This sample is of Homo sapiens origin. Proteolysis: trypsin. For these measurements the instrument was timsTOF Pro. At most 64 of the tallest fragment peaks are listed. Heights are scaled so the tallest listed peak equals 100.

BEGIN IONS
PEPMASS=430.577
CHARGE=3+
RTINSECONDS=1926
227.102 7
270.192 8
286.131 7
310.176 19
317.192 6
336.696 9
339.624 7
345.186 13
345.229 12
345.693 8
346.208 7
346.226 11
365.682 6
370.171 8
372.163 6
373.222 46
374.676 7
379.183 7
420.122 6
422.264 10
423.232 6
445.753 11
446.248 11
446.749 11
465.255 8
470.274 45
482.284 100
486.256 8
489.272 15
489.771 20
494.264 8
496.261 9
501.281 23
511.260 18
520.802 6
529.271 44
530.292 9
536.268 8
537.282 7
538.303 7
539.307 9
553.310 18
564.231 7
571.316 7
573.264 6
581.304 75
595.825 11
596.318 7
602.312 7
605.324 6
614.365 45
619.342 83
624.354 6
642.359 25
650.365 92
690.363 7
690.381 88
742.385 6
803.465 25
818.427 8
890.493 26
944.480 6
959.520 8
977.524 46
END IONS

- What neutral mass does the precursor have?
  In daltons, 1288.709, from (m/z − 1.00728) × 3.

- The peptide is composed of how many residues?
  Length: 12 residues.

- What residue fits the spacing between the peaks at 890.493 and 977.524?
  Gap of 87.031 observed, consistent with residue mass 87.032 for serine (S).

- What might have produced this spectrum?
  VNVSSLAHHLGR
Confidence: confident, 99%

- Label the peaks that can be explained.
  - y4, 482.284
- y6, 690.381
- y5, 619.342
- y9, 977.524
- y8, 890.493
- y7, 803.465
- y5(2+), 310.176
- y9(2+), 489.272
- y3, 345.229
- y11(2+), 595.825
- y8(2+), 445.753
- y10-NH3(2+), 530.292
- y9-H2O, 959.520
- y4-NH3, 465.255
- y6(2+), 345.693
- y5-NH3, 602.312